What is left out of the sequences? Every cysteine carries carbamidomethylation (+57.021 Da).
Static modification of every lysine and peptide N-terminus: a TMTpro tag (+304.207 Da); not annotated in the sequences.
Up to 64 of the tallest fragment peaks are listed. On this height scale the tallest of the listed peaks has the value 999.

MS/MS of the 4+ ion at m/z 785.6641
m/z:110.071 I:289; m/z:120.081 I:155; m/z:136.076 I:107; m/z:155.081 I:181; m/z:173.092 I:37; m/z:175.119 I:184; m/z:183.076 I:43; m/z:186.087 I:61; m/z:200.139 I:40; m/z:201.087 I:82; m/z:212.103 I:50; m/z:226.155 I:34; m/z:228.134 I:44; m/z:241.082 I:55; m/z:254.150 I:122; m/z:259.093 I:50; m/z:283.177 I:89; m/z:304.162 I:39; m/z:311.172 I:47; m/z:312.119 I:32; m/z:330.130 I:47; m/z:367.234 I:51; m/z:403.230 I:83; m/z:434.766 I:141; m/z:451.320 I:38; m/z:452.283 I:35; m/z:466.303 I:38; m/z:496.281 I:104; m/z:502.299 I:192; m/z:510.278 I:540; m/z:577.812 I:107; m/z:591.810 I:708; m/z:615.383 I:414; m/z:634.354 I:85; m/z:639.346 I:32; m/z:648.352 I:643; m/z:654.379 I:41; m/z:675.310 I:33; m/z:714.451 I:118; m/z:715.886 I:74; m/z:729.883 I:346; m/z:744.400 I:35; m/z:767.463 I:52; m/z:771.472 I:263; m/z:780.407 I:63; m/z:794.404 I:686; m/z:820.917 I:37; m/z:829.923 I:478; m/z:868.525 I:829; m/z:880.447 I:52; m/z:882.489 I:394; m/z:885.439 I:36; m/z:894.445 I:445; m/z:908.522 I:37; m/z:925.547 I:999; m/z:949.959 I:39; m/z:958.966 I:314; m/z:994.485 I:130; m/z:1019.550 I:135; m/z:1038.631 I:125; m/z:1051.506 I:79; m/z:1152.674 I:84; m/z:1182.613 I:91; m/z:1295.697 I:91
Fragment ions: y1 +R (175.119) | y2 +E (304.162) | y3 +V (403.230) | y4 +V (502.299) | y5 +I (615.383) | y6 +V (714.451) | y7 +G (771.472) | y8 +P (868.525) | y8^2 (434.766) | y9 +G (925.547) | y10 +L (1038.631) | y11 +N (1152.674) | b1 +F (452.283) | b3 +TT (654.379) | b4 +L (767.463) | b5 +D (882.489) | b6 +H (1019.550) | b6^2 (510.278) | b7 +Y (1182.613) | b7^2 (591.810) | b8 +I (1295.697) | b8^2 (648.352) | b9^2 +Y (729.883) | b10^2 +E (794.404) | b11^2 +A (829.923) | b12^2 +E (894.445) | b13^2 +E (958.966) | b14^2 +A (994.485) | b15^2 +N (1051.506) | y9-NH3 (908.522) | b8-H2O^2 (639.346) | b11-H2O^2 (820.917) | b12-H2O^2 (885.439) | b13-H2O^2 (949.959) | int. GP (155.081) | int. EA-CO (173.092) | int. EA-H2O (183.076) | int. AN (186.087) | int. NL-CO (200.139) | int. EA (201.087) | int. GPG (212.103) | int. NL (228.134) | int. EE-H2O (241.082) | int. PGV (254.150) | int. EE (259.093) | int. GPGV (311.172) | int. EAE-H2O (312.119) | int. EAE (330.130) | int. PGVI (367.234) | int. PGVIV (466.303) | Imm-H (110.071) | Imm-F (120.081) | Imm-Y (136.076)
Putative peptide: FTTLDHYIYEAEEANLGPGVIVVER
Conf.: 99%
Other contenders: none
Modified residues: only the fixed ones | Molecular formula: C137[13C]7H220N32[15N]2O44 | Theoretical neutral mass: 3138.6198 Da | Bond coverage: 23 of 24 | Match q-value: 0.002 | Protein match: Laminin subunit beta-1 (Lamb1, P02469) | Residues: 549-573 | Species: Mus musculus | Specificity: one end was not made by the enzyme | Residues the ladder does not order: none

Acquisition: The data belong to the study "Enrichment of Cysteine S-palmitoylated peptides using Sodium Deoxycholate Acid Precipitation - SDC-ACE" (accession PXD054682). Organisms in this study: Acyrthosiphon pisum and Mus musculus. Experimental condition: material: tissue membrane protein fraction (pooled TMT mix of six tissues); tmt channels: kidney, heart, brain, liver, brown adipose tissue, white adipose tissue (2 replicates each), tissue mixture; extract: SDC-ACE enriched de-palmitoylated peptides; method: TMTpro labelling, high pH RP fractionation, Orbitrap Exploris 480, HCD; fraction: high pH fraction 04. Digestion: trypsin. Fragmentation technique: HCD.